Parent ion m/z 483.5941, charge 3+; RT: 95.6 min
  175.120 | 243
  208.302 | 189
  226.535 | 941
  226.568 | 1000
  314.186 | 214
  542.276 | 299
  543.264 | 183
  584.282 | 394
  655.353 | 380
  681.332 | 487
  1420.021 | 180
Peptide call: SGLHFIIPFFDR - probable
Molecular formula: C71H101N17O16 | Calculated mass: 1447.7612 Da | Intensity explained: 40% | Cleavages seen: 5 of 11 | Protein match: SPFH/Band 7/PHB domain protein (CBS1_01290, A0ABX5QPZ8) | Neutral mass: 1447.760 Da
Peak annotations:
  175.120 | 243 "y1"
  208.302 | 189 "none"
  226.535 | 941 "none"
  226.568 | 1000 "none"
  314.186 | 214 "none"
  542.276 | 299 "b5"
  543.264 | 183 "none"
  584.282 | 394 "y4"
  655.353 | 380 "b6"
  681.332 | 487 "y5"
  1420.021 | 180 "none"

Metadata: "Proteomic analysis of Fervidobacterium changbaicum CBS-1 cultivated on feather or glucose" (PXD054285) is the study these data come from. Sampled organism(s): Fervidobacterium changbaicum. The sample: strain: CBS-1; genome: CP026721. The digest was prepared with trypsin. MS used: Orbitrap Exploris 480.